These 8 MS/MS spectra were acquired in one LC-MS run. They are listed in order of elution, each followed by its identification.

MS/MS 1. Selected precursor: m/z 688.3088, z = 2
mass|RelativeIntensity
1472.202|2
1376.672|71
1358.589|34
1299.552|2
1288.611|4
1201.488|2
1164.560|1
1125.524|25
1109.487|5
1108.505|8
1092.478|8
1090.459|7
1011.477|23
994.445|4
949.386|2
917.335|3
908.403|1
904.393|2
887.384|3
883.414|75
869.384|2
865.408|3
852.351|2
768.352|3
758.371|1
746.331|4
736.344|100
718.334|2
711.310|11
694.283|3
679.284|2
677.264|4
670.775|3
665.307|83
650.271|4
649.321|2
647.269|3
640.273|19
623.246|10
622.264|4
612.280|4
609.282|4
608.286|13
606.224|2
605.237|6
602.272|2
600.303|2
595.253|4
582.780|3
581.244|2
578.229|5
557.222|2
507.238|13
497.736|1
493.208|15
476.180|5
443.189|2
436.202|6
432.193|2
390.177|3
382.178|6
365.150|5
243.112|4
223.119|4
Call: SYNQFAGTAC[Carbamidomethyl]TR
ID confidence: 0.99
Calculated mass: 1374.5986 Da
Intensity explained: 67%
Residues whose order the peaks leave open: S1-Y2, C10-T11
Matched peaks: 243.11 = internal NQ, 365.15 = b3, 390.18 = internal NQF, 436.20 = y3, 476.18 = b4-NH3, 493.21 = b4, 507.24 = y4, 608.29 = y5, 612.28 = a5, 622.26 = b5-H2O, 623.25 = b5-NH3, 640.27 = b5, 665.31 = y6, 694.28 = b6-NH3, 711.31 = b6, 718.33 = y7-H2O, 736.34 = y7, 852.35 = b8-NH3, 865.41 = y8-H2O, 869.38 = b8, 883.41 = y8, 994.45 = y9-NH3, 1011.48 = y9, 1108.51 = y10-NH3, 1125.52 = y10, 1201.49 = b11

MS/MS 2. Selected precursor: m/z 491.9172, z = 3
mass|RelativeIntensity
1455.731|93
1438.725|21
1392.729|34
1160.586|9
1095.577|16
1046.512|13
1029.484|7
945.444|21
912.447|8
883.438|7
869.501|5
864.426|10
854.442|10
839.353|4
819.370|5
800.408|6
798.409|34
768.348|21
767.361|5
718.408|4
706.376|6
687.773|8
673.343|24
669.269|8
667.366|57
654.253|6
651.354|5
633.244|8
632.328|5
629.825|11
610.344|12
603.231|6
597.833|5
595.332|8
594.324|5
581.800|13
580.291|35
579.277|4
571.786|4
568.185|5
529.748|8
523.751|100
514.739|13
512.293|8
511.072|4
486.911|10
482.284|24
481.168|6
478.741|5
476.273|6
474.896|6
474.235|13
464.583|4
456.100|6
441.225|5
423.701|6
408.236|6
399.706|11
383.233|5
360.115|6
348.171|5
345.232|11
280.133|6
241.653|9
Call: QSVITM[Oxidation]MGQHAVR
ID confidence: 0.99
Calculated mass: 1472.7228 Da
Intensity explained: 42%
Protein's organism: Phytophthora nicotianae
Residues whose order the peaks leave open: H10-R13
Matched peaks: 399.71 = y7 2+, 482.28 = y4, 514.74 = y9-H2O 2+, 523.75 = y9 2+, 580.29 = y10 2+, 610.34 = y5, 629.83 = y11 2+, 667.37 = y6, 673.34 = y12 2+, 798.41 = y7, 945.44 = y8, 1095.58 = y10-CH4SO

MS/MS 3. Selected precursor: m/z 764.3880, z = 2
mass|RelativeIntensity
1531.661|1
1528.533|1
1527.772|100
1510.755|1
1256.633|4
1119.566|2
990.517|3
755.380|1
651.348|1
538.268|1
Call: ASIHELEENGTISK
ID confidence: 0.90
Calculated mass: 1526.7577 Da
Intensity explained: 97%
Residues whose order the peaks leave open: A1-I3, E7-K14
Matched peaks: 538.27 = b5, 651.35 = b6, 755.38 = precursor-H2O 2+, 990.52 = y9, 1119.57 = y10, 1256.63 = y11, 1527.77 = precursor

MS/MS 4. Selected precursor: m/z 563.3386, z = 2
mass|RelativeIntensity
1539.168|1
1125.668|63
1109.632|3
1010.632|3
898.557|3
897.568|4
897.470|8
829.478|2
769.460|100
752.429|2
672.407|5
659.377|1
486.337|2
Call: DLKPGEVLVR
ID confidence: 0.99
Calculated mass: 1124.6554 Da
Intensity explained: 91%
Residues whose order the peaks leave open: G5-E6, V7-R10
Matched peaks: 486.34 = y4, 672.41 = y6, 752.43 = y7-NH3, 769.46 = y7, 897.57 = y8, 1010.63 = y9, 1125.67 = precursor

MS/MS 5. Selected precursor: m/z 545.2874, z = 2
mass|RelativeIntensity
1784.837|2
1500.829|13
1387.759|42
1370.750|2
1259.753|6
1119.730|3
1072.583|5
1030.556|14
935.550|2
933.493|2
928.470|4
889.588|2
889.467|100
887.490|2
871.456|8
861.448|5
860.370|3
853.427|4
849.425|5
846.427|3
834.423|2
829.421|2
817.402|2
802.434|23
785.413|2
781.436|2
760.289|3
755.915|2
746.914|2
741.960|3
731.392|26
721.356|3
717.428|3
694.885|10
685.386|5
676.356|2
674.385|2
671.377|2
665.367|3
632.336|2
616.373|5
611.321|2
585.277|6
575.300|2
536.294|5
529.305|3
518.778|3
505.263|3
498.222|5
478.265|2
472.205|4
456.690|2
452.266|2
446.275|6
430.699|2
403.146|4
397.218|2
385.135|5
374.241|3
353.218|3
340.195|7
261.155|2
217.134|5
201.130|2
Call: SLSADEIINK
ID confidence: 0.90
Calculated mass: 1088.5714 Da
Intensity explained: 43%
Protein's organism: Phytophthora nicotianae
Residues whose order the peaks leave open: S1-L2, E6-I7, N9-K10
Matched peaks: 261.16 = y2, 374.24 = y3, 403.15 = internal SADE, 536.29 = precursor-H2O 2+, 616.37 = y5, 731.39 = y6, 785.41 = y7-NH3, 802.43 = y7, 829.42 = b8, 871.46 = y8-H2O, 889.47 = y8
Probably mixed in: MLGATKPSESALGTIR, 3+, precursor 544.63. Ions: 446.28 = y4, 717.43 = y7, 1030.56 = y10, 1387.76 = y14

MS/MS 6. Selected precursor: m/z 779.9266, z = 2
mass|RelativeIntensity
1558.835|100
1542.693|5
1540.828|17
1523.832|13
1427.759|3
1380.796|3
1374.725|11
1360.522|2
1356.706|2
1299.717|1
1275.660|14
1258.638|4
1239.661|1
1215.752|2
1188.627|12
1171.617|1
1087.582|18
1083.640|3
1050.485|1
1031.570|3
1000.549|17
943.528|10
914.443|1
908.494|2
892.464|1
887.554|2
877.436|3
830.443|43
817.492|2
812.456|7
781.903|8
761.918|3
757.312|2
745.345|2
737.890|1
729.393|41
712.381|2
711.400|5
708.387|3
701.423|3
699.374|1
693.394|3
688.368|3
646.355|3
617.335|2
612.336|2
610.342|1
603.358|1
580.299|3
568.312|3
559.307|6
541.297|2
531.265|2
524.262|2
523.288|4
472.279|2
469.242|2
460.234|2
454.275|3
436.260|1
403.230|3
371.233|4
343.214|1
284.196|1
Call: LAVSTSGLTPTQAANK
ID confidence: 0.99
Calculated mass: 1557.8362 Da
Intensity explained: 49%
Residues whose order the peaks leave open: L1-A2, P10-Q12, A13-K16
Matched peaks: 284.20 = b3, 371.23 = b4, 403.23 = y4, 454.28 = b5-H2O, 469.24 = internal PTQAA, 472.28 = b5, 541.30 = b6-H2O, 559.31 = b6, 711.40 = b8-H2O, 729.39 = y7, 812.46 = b9-H2O, 830.44 = y8, 943.53 = y9, 1000.55 = y10, 1087.58 = y11, 1171.62 = y12-NH3, 1188.63 = y12, 1258.64 = y13-NH3, 1275.66 = y13, 1356.71 = y14-H2O, 1374.73 = y14, 1427.76 = y15-H2O

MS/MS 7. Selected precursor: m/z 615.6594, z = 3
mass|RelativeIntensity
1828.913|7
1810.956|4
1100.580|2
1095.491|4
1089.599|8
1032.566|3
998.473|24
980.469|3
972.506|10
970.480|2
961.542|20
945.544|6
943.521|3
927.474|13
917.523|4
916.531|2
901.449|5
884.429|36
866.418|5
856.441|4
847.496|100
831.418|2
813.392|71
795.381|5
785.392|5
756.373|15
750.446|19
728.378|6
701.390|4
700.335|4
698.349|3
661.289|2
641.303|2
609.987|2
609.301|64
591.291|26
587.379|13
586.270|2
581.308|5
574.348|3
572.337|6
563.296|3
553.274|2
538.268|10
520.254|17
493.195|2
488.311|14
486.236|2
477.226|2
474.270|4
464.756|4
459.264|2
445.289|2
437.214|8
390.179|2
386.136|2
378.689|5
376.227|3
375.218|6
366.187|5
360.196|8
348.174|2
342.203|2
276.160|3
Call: HDIATAFGANPYVIVEK
ID confidence: 0.99
Calculated mass: 1843.9468 Da
Intensity explained: 81%
Residues whose order the peaks leave open: H1-A4, I14-V15, E16-K17
Matched peaks: 276.16 = y2, 342.20 = internal IVE, 360.20 = internal PYV, 376.23 = internal YVI, 378.69 = b7 2+, 390.18 = internal FGAN, 437.21 = b4, 488.31 = y4, 520.25 = b5-H2O, 538.27 = b5, 581.31 = a6, 587.38 = y5, 591.29 = b6-H2O, 609.30 = b6, 609.99 = precursor-NH3 3+, 701.39 = internal PYVIVE, 728.38 = a7, 750.45 = y6, 756.37 = b7, 785.39 = a8, 795.38 = b8-H2O, 813.39 = b8, 847.50 = y7, 866.42 = b9-H2O, 884.43 = b9, 943.52 = y8-H2O, 961.54 = y8, 970.48 = a10, 980.47 = b10-H2O, 998.47 = b10, 1032.57 = y9, 1089.60 = y10

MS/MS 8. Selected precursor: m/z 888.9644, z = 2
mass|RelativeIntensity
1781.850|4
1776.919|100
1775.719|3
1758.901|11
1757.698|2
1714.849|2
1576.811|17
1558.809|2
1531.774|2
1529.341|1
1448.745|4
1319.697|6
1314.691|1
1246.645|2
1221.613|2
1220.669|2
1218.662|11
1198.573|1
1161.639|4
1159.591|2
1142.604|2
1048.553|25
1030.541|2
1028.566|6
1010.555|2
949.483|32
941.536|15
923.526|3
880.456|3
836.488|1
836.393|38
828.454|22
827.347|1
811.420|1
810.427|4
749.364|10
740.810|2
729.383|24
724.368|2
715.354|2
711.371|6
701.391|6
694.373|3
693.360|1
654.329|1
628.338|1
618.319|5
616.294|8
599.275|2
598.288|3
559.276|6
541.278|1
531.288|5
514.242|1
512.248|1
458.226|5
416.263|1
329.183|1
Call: SLQETGIVLSMSDGIAR
ID confidence: 0.99
Calculated mass: 1775.9087 Da
Intensity explained: 87%
Protein's organism: Phytophthora nicotianae
Residues whose order the peaks leave open: S1-L2, G14-I15, A16-R17
Matched peaks: 329.18 = b3, 416.26 = y4, 458.23 = b4, 531.29 = y5, 559.28 = b5, 598.29 = b6-H2O, 599.28 = b6-NH3, 616.29 = b6, 618.32 = y6, 711.37 = b7-H2O, 729.38 = b7, 749.36 = y7, 810.43 = b8-H2O, 811.42 = b8-NH3, 828.45 = b8, 836.39 = y8, 880.46 = precursor-NH3 2+, 923.53 = b9-H2O, 941.54 = b9, 949.48 = y9, 1010.56 = b10-H2O, 1028.57 = b10, 1030.54 = y10-H2O, 1048.55 = y10, 1159.59 = b11, 1161.64 = y11, 1218.66 = y12, 1246.65 = b12, 1319.70 = y13, 1448.75 = y14, 1531.77 = b15, 1558.81 = y15-H2O, 1576.81 = y15, 1776.92 = precursor

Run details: Derived from Phytophthora nicotianae. The sample: material: zoospore flagella membrane fraction; time: zoospore stage; medium: V8 liquid medium, then 2% water agar for 7 days, zoospores released in water; extract: membrane-enriched (Mem-PER), SDS-PAGE gel band in-gel tryptic digest. Proteins were digested with trypsin. Tandem mass spectra were obtained on timsTOF Pro.